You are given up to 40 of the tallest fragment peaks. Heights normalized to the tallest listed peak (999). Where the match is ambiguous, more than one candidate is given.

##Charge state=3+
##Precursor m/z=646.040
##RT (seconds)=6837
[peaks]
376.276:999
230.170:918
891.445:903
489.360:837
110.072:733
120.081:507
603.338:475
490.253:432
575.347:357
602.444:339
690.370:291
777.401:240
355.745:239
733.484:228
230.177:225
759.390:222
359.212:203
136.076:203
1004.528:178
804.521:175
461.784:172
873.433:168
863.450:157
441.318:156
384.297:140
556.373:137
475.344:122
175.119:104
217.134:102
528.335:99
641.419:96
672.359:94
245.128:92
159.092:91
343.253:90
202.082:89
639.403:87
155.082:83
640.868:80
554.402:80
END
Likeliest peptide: (+229.16)-EMISSNIQAMIIK(+229.16)
Confidence: high, 99%
Cleavages seen: 12 of 12 | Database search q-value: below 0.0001 | From protein: Diphthine--ammonia ligase (DPH6, Q7L8W6) | Protein positions: 152-164 | Species: Homo sapiens | Order taken from the database: none
Peak assignments: y1 (376.276); tag ion (230.170); b6 (891.445); y2 (489.360); b3 (603.338); b2 (490.253); a3 (575.347); y3 (602.444); b4 (690.370); b5 (777.401); y4 (733.484); b5-18 (759.390); b1 (359.212); b7 (1004.528); y5 (804.521); b6-18 (873.433); a6 (863.450); b4-18 (672.359); internal-SN (202.082)

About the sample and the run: Source species: Homo sapiens. The sample: run type: fraction series; material: cells; fraction: 7. Proteolytic enzyme: trypsin. Tandem mass spectra were obtained on Q Exactive HF by means of HCD fragmentation.